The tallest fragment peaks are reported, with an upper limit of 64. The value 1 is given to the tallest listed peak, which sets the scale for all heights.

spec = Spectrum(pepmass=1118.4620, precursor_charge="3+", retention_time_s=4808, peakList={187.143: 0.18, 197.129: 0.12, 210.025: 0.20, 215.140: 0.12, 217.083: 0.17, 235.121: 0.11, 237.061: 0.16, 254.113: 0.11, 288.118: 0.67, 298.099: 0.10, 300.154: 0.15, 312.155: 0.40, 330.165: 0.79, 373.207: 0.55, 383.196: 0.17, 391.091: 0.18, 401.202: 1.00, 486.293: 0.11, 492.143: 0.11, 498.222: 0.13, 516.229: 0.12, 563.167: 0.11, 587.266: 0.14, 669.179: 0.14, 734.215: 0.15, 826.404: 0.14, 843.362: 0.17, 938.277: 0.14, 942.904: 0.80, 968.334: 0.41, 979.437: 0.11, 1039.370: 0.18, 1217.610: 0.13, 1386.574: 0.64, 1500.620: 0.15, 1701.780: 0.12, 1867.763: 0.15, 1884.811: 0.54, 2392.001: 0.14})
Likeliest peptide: LTDAIDATC(cam)DDYDPSSINPHIAHC(cam)C(cam)NQSY
Certainty: 0.90
Mods: carbamidomethylation on C9, carbamidomethylation on C24 and carbamidomethylation on C25; Error: -1.9 ppm; Matched intensity: 75%; Neutral mass: 3352.364 Da
Annotation: {"a2": 187.14, "b2-H2O": 197.13, "b2": 215.14, "internal TD": 217.08, "internal PH": 235.12, "internal TDA": 288.12, "internal HC(cam)": 298.10, "internal DAI": 300.15, "b3-H2O": 312.16, "b3": 330.17, "a4": 373.21, "b4-H2O": 383.20, "internal C(cam)DD": 391.09, "b4": 401.20, "internal C(cam)C(cam)NQ": 563.17, "y16++": 942.90, "y7": 968.33, "y8": 1039.37, "y11": 1386.57, "y12": 1500.62, "y16": 1884.81}

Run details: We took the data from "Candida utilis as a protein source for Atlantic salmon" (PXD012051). The sample was obtained from Salmo salar. Enzymatic digestion was performed using trypsin. Recorded on Q Exactive.